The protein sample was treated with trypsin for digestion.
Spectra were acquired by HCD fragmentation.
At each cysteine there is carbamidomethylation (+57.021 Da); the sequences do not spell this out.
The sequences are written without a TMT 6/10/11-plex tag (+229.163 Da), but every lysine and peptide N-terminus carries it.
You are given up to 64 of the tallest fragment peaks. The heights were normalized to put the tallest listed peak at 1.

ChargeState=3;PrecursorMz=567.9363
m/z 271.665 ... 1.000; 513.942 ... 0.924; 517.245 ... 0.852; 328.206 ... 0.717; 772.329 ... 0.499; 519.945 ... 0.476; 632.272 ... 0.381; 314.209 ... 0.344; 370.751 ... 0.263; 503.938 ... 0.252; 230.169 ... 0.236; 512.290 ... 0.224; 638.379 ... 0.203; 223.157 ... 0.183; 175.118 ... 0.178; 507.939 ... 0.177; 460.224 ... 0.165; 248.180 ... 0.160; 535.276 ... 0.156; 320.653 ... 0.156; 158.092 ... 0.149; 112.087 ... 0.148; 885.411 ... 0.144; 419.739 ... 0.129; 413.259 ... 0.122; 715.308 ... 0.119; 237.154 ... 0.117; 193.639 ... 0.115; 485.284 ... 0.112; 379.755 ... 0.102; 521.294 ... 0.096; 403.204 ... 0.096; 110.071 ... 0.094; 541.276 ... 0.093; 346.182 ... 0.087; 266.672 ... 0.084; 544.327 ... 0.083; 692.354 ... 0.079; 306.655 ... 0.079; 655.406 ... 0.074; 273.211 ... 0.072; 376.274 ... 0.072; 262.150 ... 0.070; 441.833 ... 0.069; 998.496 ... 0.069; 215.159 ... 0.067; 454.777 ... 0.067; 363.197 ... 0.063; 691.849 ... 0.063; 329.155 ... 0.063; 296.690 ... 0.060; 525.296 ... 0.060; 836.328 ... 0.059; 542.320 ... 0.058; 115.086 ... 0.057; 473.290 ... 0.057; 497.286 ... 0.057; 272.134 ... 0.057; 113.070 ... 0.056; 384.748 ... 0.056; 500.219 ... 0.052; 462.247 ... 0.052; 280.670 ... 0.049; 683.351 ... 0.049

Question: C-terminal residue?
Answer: R, that is, arginine.

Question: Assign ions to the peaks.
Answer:
175.118 y1
346.182 y4
403.204 y5
460.224 y6
517.245 y7
632.272 y8
836.328 y10
193.639 b1^2
237.154 b2^2
320.653 b3^2
462.247 b6^2
158.092 y1-NH3
272.134 y3-NH3
329.155 y4-NH3
500.219 y7-NH3
715.308 y9-CH4SO
772.329 y10-CH4SO
885.411 y11-CH4SO
998.496 y12-CH4SO
542.320 b3-H3PO4
271.665 b3-H3PO4^2
655.406 b4-H3PO4
328.206 b4-H3PO4^2
384.748 b5-H3PO4^2
413.259 b6-H3PO4^2
535.276 precursor-H3PO4^3
112.087 immonium R-NH3
230.169 whole tag

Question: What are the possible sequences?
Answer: RSS[+79.9663]LLGM[+15.9949]DGGGGGGR, good

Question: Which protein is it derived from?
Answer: PAS domain-containing protein (CHLRE_10g429750v5, A0A2K3D9S2), residues 2069 to 2083.

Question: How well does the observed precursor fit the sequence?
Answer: With a calculated m/z of 567.9362, the error comes to +0.1 ppm.

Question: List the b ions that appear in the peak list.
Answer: b1, b2, b3 and b6.

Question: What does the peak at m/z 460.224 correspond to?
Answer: The peak at m/z 460.224 belongs to y6, i.e. the last 6 residues (GGGGGR), charge 1+.